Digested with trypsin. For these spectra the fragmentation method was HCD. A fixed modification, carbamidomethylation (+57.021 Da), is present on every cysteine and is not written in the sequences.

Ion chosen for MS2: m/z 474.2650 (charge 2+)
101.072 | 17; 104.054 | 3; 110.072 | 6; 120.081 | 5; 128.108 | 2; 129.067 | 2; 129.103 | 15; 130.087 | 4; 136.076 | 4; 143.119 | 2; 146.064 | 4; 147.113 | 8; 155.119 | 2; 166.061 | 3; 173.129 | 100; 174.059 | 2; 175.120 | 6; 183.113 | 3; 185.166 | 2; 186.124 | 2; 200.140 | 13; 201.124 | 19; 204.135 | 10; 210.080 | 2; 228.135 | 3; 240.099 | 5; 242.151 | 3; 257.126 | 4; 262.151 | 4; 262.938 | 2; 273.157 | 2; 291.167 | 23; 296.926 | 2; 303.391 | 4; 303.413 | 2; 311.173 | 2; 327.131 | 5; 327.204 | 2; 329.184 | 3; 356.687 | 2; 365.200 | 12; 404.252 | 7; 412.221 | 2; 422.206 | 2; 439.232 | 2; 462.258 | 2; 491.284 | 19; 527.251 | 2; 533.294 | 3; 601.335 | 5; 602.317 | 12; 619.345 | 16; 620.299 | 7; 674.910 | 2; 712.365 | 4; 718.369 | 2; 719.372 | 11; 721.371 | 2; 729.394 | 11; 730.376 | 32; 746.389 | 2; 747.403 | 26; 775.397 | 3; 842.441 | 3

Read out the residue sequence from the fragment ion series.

A neutral mass of 946.515 Da follows from the precursor at m/z 474.2650 with charge 2+.

y ladder from the C-terminus, baseline water + proton = 19.018:
y1 147.113: +128.095 = K
y2 204.135: +57.022 = G
y3 291.167: +87.032 = S
y4 404.252: +113.085 = L/I
y5 491.284: +87.032 = S
y6 619.345: +128.061 = Q
y7 747.403: +128.058 = Q
Step from the last y ion to MH+: 200.12 = possibly L/I + S, or T + V

Start at 1.007 (a proton) and follow the b series from the N-terminus:
b2 201.124: +200.117 = possibly L/I + S, or T + V
b3 329.184: +128.060 = Q

These steps get as far as [200.117 Da]QQSLSGK, leaving the gaps open. Each L may be isoleucine.

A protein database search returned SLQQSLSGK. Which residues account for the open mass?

200.117: SL, 200.116 by calculation
Total: 946.508 Da calculated, 946.515 Da from the precursor.

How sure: secure
Peak identities: 101.072 Imm-Q | 129.103 y1-H2O | 130.087 y1-NH3 | 147.113 y1 | 173.129 a2 | 183.113 b2-H2O | 186.124 y2-H2O | 201.124 b2 | 204.135 y2 | 242.151 internal LQ | 257.126 internal QQ | 273.157 y3-H2O | 291.167 y3 | 311.173 b3-H2O | 329.184 b3 | 365.200 y7-H2O(2+) | 404.252 y4 | 439.232 b4-H2O | 491.284 y5 | 527.251 b5-NH3 | 601.335 y6-H2O | 602.317 y6-NH3 | 619.345 y6 | 729.394 y7-H2O | 730.376 y7-NH3 | 747.403 y7